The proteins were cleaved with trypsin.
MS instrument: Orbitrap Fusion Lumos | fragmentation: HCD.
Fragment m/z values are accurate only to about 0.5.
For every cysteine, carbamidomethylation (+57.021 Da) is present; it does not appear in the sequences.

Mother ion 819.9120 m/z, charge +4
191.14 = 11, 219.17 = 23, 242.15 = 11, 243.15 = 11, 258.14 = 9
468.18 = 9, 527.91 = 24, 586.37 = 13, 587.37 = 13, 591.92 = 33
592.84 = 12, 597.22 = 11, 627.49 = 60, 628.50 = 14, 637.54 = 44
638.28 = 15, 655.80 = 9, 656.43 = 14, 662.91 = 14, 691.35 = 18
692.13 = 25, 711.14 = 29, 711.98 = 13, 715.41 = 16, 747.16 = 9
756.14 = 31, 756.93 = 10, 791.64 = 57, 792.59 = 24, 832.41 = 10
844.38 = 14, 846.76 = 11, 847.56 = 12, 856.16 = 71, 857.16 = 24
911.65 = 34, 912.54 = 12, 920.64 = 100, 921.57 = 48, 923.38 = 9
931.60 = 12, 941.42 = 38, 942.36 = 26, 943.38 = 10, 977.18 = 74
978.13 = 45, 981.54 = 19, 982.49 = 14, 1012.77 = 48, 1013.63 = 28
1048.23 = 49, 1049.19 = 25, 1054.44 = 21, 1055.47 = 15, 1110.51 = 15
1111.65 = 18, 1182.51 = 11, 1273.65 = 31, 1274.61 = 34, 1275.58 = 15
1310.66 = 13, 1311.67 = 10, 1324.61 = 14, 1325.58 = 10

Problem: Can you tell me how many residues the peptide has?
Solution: 29 residues long.

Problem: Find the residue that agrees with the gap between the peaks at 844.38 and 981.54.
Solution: A gap of 137.16 fits histidine (H), residue mass 137.06.

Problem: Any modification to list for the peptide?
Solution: Yes, it carries cyclisation to pyroglutamate on the N-terminus.

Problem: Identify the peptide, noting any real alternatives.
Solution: {"(pyro)-QVEQEKSELQAALEEAEASLEHEEGKILR": 0.99}

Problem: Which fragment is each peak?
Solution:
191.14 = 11 none, 219.17 = 23 none, 242.15 = 11 none, 243.15 = 11 none, 258.14 = 9 none
468.18 = 9 b4, 527.91 = 24 b9++ or y14+++, 586.37 = 13 y5, 587.37 = 13 none, 591.92 = 33 b10++
592.84 = 12 none, 597.22 = 11 b5, 627.49 = 60 b11++, 628.50 = 14 none, 637.54 = 44 none
638.28 = 15 none, 655.80 = 9 none, 656.43 = 14 none, 662.91 = 14 b12++, 691.35 = 18 y12++
692.13 = 25 none, 711.14 = 29 none, 711.98 = 13 none, 715.41 = 16 y6, 747.16 = 9 none
756.14 = 31 y13++, 756.93 = 10 none, 791.64 = 57 y14++, 792.59 = 24 none, 832.41 = 10 none
844.38 = 14 y7, 846.76 = 11 none, 847.56 = 12 none, 856.16 = 71 y15++, 857.16 = 24 none
911.65 = 34 none, 912.54 = 12 none, 920.64 = 100 y16++, 921.57 = 48 none, 923.38 = 9 b8-H2O
931.60 = 12 none, 941.42 = 38 b8, 942.36 = 26 b8 M+1, 943.38 = 10 none, 977.18 = 74 y17++
978.13 = 45 none, 981.54 = 19 y8, 982.49 = 14 y8 M+1, 1012.77 = 48 y18++, 1013.63 = 28 none
1048.23 = 49 y19++, 1049.19 = 25 none, 1054.44 = 21 b9, 1055.47 = 15 b9 M+1, 1110.51 = 15 y9
1111.65 = 18 none, 1182.51 = 11 b10, 1273.65 = 31 none, 1274.61 = 34 none, 1275.58 = 15 none
1310.66 = 13 y11, 1311.67 = 10 y11 M+1, 1324.61 = 14 b12, 1325.58 = 10 b12 M+1

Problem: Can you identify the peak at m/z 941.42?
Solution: m/z 941.42 is labelled b8, which refers to the first 8 residues (QVEQEKSE), charge 1+.